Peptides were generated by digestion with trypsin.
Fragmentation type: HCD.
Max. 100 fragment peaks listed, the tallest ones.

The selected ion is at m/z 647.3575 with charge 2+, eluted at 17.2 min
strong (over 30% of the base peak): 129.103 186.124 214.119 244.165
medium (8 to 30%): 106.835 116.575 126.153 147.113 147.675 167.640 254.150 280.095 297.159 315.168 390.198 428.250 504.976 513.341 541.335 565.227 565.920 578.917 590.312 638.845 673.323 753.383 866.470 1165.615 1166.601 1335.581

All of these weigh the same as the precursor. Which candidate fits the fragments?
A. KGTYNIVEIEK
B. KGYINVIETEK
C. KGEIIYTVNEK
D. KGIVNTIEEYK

The answer is KGEIIYTVNEK, option C. Matches (b and y ions) = 3 for A, 3 for B, 10 for C and 4 for D.

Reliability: firm
Assigned peaks:
- 129.103: y1-H2O
- 147.113: y1
- 186.124: b2
- 297.159: b3-H2O
- 315.168: b3
- 390.198: y3
- 428.250: b4
- 513.341: a5
- 541.335: b5
- 590.312: y5
- 638.845: parent-NH3++
- 753.383: y6
- 866.470: y7
- 1165.615: y10